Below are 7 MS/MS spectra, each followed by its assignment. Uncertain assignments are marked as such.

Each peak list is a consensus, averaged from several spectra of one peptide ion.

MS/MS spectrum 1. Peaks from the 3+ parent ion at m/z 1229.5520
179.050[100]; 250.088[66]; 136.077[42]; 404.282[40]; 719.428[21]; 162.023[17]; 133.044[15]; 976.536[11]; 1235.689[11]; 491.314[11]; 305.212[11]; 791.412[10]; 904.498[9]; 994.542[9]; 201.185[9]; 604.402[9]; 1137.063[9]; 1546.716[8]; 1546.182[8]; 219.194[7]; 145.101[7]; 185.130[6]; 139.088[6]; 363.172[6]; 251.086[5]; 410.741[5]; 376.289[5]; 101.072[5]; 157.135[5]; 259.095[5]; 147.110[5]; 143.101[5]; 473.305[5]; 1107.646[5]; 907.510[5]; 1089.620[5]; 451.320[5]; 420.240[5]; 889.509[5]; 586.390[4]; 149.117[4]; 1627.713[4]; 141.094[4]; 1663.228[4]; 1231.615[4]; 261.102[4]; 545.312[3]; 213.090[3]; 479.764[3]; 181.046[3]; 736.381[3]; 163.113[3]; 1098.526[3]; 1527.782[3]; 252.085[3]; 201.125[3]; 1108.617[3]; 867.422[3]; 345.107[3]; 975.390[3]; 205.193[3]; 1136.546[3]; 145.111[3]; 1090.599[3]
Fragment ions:
- 179.050: y1
- 250.088: y2
- 363.172: y3
- 404.282: b1
- 491.314: b2
- 604.402: b3
- 719.428: b4
- 907.510: b6
- 994.542: b7
- 1235.689: b9
- 1527.782: b11
- 1137.063: b17^2+
- 473.305: b2-H2O
- 586.390: b3-H2O
- 889.509: b6-H2O
- 976.536: b7-H2O
- 1089.620: b8-H2O
- 376.289: a1
- 157.135: internal AI-CO
- 185.130: internal AI
- 201.125: internal SI
- 213.090: internal PD
- 345.107: internal NDD
- 101.072: Imm-Q
- 133.044: Imm-C(cam)
- 136.077: Imm-Y
- 305.212: intact tag
- 251.086: y2 M+1
Rank 1: [iTRAQ8plex]-VSIDTSSLQYEN[Deamidated]DDLMRPDFNNDDYAIAC[Carbamidomethyl]
Confidence: very low, 35%
Other possibilities: [iTRAQ8plex]-VSIDTSSLQYENDDLMRPDFNN[Deamidated]DDYAIAC[Carbamidomethyl] - very low, 25%; [iTRAQ8plex]-VSIDTSSLQYENDDLMRPDFN[Deamidated]NDDYAIAC[Carbamidomethyl] - very low, 25%
The fragments leave the site open.
Species: Escherichia coli

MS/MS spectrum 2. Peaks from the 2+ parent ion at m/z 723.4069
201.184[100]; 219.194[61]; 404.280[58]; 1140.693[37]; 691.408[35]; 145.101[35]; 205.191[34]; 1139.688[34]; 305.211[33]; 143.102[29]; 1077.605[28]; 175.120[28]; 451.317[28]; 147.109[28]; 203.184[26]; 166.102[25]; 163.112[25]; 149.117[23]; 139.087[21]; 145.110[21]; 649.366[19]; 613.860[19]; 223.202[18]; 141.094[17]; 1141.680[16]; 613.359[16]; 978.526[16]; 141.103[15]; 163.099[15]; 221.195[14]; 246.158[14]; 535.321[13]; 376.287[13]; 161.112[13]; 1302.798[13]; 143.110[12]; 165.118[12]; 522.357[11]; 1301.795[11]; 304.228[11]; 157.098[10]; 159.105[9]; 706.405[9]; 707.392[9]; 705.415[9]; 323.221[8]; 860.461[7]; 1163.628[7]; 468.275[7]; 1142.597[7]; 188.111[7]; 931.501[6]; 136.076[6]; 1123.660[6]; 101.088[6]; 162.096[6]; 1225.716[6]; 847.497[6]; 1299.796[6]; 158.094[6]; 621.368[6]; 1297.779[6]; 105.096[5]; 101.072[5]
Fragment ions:
- 451.317: y1
- 522.357: y2
- 404.280: b1
- 535.321: b2
- 649.366: b3
- 847.497: y5-CH4SO
- 978.526: y6-CH4SO
- 860.461: b5-CH4SO
- 931.501: b6-CH4SO
- 376.287: a1
- 621.368: a3
- 691.408: p-CH4SO^2+
- 101.072: Imm-Q
- 305.211: intact tag
Rank 1: [iTRAQ8plex]-VMNM[Oxidation]QAK[iTRAQ8plex]
Confidence: high, 90%
Species: Escherichia coli

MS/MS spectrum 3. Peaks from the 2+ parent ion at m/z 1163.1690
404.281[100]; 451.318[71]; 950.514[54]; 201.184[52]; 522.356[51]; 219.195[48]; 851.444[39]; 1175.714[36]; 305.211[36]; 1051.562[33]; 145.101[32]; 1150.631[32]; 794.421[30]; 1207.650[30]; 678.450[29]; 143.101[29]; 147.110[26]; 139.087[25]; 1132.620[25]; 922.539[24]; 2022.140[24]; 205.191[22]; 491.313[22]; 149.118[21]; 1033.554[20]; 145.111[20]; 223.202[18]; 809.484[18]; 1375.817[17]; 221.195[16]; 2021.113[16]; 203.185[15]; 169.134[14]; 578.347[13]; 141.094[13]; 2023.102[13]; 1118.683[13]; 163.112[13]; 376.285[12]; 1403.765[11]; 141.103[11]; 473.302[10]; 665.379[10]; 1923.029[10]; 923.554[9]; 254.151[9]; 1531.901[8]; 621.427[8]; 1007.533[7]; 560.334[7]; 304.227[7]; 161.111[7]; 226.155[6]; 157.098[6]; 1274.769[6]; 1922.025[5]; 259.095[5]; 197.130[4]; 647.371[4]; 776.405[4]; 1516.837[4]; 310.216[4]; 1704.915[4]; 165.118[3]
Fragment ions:
- 451.318: y1
- 522.356: y2
- 621.427: y3
- 678.450: y4
- 809.484: y5
- 1118.683: y8
- 1175.714: y9
- 1274.769: y10
- 1375.817: y11
- 1531.901: y13
- 1922.025: y17
- 404.281: b1
- 491.313: b2
- 578.347: b3
- 665.379: b4
- 794.421: b5
- 851.444: b6
- 950.514: b7
- 1051.562: b8
- 1150.631: b9
- 1207.650: b10
- 1403.765: b12
- 1516.837: b13
- 1704.915: b15
- 473.302: b2-H2O
- 560.334: b3-H2O
- 647.371: b4-H2O
- 776.405: b5-H2O
- 1033.554: b8-H2O
- 1132.620: b9-H2O
- 376.285: a1
- 157.098: internal GV
- 169.134: internal PV-CO
- 197.130: internal PV
- 254.151: internal VGP
- 310.216: internal PVL
- 305.211: intact tag
- 1923.029: y17 M+1
Rank 1: [iTRAQ8plex]-VSSSEGVTVGPVLMGVAK[iTRAQ8plex]
Confidence: very high, 99%
Species: Escherichia coli

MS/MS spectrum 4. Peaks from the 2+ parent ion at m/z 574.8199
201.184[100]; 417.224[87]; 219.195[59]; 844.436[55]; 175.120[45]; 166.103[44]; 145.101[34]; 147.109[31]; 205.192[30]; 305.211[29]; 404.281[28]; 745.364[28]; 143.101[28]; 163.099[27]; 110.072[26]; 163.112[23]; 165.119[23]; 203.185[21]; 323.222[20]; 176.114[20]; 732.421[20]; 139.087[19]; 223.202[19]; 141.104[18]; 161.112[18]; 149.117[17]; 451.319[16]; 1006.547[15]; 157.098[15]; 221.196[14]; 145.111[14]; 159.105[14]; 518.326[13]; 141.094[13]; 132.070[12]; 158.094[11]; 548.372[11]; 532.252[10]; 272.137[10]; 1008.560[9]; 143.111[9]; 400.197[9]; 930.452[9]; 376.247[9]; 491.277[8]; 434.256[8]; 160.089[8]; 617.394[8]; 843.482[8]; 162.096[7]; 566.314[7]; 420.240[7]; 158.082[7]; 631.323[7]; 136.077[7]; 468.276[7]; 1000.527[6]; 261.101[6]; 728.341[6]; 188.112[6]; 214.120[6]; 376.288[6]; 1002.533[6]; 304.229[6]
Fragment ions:
- 175.120: y1
- 417.224: y4
- 532.252: y5
- 631.323: y6
- 745.364: y7
- 404.281: b1
- 518.326: b2
- 617.394: b3
- 732.421: b4
- 158.094: y1-NH3
- 272.137: y2-NH3
- 400.197: y4-NH3
- 728.341: y7-NH3
- 376.288: a1
- 566.314: p-NH3^2+
- 305.211: intact tag
Rank 1: [iTRAQ8plex]-VNVDAGNR
Confidence: very high, 99%
Species: Escherichia coli

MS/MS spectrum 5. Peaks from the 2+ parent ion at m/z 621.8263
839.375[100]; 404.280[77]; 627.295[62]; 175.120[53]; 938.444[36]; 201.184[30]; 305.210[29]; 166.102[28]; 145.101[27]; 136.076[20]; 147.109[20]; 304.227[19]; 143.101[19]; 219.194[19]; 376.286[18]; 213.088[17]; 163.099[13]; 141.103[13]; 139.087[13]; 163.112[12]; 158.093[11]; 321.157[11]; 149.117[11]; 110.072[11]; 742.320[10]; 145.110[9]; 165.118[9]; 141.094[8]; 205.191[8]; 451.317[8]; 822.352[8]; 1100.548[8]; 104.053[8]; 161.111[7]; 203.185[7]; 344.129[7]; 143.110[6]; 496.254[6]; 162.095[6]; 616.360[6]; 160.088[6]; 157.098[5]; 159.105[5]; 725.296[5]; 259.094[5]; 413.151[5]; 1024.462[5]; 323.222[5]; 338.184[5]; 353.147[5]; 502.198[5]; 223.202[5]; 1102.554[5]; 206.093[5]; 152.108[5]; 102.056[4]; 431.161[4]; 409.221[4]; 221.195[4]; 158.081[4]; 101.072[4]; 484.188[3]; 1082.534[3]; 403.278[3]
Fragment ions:
- 175.120: y1
- 338.184: y2
- 409.221: y3
- 496.254: y4
- 627.295: y5
- 742.320: y6
- 839.375: y7
- 404.280: b1
- 616.360: b3
- 158.093: y1-NH3
- 321.157: y2-NH3
- 725.296: y6-NH3
- 822.352: y7-NH3
- 376.286: a1
- 213.088: internal PD
- 344.129: internal PDM
- 431.161: internal PDMS
- 502.198: internal PDMSA
- 104.053: Imm-M
- 136.076: Imm-Y
- 305.210: intact tag
Rank 1: [iTRAQ8plex]-VPDMSAYR
Confidence: very high, 99%
Species: Escherichia coli

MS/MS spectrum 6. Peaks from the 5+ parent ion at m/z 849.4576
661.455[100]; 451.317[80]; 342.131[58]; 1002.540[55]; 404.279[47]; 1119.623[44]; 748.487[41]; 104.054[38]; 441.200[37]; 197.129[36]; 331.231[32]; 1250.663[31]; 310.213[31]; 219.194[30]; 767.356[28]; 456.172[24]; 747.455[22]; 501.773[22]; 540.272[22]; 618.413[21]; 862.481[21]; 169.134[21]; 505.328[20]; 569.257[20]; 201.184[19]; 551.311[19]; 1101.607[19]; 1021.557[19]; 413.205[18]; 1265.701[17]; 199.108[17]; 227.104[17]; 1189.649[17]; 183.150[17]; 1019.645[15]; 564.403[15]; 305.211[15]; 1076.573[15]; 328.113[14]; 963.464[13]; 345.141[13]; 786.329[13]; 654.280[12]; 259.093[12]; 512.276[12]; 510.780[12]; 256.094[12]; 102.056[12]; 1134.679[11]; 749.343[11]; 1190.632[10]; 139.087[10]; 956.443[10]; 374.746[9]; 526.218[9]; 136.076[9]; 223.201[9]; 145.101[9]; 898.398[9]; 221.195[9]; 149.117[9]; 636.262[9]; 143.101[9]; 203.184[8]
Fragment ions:
- 451.317: y1
- 564.403: y2
- 661.455: y3
- 331.231: y3^2+
- 748.487: y4
- 374.746: y4^2+
- 1019.645: y7
- 1134.679: y8
- 1265.701: y9
- 404.279: b1
- 505.328: b2
- 618.413: b3
- 747.455: b4
- 862.481: b5
- 1119.623: b8
- 1250.663: b9
- 1002.540: b7-H2O
- 1101.607: b8-H2O
- 169.134: internal PV-CO
- 197.129: internal PV
- 199.108: internal PT
- 227.104: internal PE
- 310.213: internal LPV
- 328.113: internal PDD
- 342.131: internal PED
- 441.200: internal PEDV
- 456.172: internal PDDQ
- 526.218: internal PTPDD
- 540.272: internal PEDVV
- 569.257: internal PDDQL
- 654.280: internal PTPDDQ
- 102.056: Imm-E
- 104.054: Imm-M
- 305.211: intact tag
Rank 1: [iTRAQ8plex]-VTLEDGTVMPTPDDQLPVILPEDVVMDGITSPIK[iTRAQ8plex]
Confidence: high, 90%
Species: Escherichia coli

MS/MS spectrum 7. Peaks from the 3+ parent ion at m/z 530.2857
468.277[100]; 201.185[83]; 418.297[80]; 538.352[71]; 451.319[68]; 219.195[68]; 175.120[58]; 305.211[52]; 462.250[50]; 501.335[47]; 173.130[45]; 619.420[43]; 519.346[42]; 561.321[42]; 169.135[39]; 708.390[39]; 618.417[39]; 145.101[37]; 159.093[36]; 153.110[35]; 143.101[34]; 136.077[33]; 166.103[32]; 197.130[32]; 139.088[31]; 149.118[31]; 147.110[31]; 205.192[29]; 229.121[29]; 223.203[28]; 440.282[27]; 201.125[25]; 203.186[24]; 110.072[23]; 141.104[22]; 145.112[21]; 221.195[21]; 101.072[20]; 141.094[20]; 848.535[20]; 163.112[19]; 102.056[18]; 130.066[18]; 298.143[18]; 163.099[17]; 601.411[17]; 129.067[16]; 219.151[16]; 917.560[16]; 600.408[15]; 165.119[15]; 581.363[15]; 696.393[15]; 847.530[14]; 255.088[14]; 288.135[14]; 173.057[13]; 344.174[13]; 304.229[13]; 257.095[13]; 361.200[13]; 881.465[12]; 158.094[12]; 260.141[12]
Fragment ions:
- 175.120: y1
- 361.200: y2
- 462.250: y3
- 561.321: y4
- 708.390: y5
- 468.277: b1
- 581.363: b2
- 696.393: b3
- 881.465: b5
- 158.094: y1-NH3
- 344.174: y2-NH3
- 440.282: a1
- 101.072: Imm-Q
- 136.077: Imm-Y
- 159.093: Imm-W
- 305.211: intact tag
Rank 1: [iTRAQ8plex]-YIDGQFVTWR
Confidence: very high, 99%
Species: Escherichia coli

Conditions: This sample is of Escherichia coli origin. Acquired with HCD fragmentation.